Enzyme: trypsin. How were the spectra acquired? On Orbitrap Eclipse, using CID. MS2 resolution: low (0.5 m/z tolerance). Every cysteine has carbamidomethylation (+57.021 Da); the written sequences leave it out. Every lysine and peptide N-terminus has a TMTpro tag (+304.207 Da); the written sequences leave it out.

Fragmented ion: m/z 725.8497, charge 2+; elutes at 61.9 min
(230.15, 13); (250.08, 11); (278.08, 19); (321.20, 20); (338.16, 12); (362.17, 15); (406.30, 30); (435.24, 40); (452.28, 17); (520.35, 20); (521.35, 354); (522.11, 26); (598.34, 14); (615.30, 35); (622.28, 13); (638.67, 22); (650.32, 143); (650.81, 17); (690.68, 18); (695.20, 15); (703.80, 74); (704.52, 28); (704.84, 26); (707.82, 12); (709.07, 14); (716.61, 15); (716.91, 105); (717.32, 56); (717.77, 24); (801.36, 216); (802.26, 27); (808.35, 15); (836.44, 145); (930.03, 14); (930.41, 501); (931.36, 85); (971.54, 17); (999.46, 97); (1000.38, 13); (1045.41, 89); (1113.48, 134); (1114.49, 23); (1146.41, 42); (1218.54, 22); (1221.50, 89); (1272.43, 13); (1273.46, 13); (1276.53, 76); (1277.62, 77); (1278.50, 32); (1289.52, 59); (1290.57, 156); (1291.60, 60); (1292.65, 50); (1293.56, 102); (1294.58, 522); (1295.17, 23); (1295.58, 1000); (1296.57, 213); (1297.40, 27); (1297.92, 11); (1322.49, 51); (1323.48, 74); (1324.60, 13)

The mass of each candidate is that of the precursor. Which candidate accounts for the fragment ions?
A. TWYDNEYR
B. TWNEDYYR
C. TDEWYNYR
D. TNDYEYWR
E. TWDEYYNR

Selected: C, TDEWYNYR.

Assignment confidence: confident
Peak assignments: 321.20 y2-NH3, 338.16 y2, 406.30 b1, 435.24 y3-NH3, 521.35 b2, 615.30 y4, 650.32 b3, 716.91 p-H2O^2+, 801.36 y5, 802.26 y5 isotope, 836.44 b4, 930.41 y6, 931.36 y6 isotope, 999.46 b5, 1000.38 b5 isotope, 1045.41 y7, 1113.48 b6, 1114.49 b6 isotope, 1276.53 b7